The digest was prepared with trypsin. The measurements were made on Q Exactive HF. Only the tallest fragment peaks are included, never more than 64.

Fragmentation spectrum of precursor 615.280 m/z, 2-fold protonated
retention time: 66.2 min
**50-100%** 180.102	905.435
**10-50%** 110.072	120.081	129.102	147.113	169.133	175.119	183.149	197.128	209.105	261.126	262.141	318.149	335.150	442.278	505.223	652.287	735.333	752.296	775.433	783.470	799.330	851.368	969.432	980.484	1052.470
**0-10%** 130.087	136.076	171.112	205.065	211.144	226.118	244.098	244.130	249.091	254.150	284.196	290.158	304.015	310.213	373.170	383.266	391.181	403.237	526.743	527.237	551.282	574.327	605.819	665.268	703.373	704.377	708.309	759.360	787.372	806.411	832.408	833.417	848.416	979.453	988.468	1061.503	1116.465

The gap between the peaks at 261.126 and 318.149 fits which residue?
The distance between the peaks is 57.023, which fits the residue mass of glycine (G), 57.021.

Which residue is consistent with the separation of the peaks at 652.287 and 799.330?
Spacing 147.043 -> methionine (M) with oxidation, residue mass 147.035.

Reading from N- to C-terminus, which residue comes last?
The residue is lysine (K).

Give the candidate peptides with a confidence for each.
{"IM(ox)GLM(ox)FNEDK": "almost certain"}

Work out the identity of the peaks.
120.081 [imm F]; 129.102 [y1-H2O]; 130.087 [y1-NH3]; 147.113 [y1]; 197.128 [b2-CH4SO]; 244.130 [y2-H2O]; 254.150 [b3-CH4SO]; 261.126 [b2]; 262.141 [y2]; 290.158 [a3]; 318.149 [b3]; 373.170 [y3-H2O]; 391.181 [y3]; 505.223 [y4]; 652.287 [y5]; 735.333 [y6-CH4SO]; 799.330 [y6]; 848.416 [y7-CH4SO]; 905.435 [y8-CH4SO]; 969.432 [y8]; 1052.470 [y9-CH4SO]; 1116.465 [y9]

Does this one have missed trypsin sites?
No, none.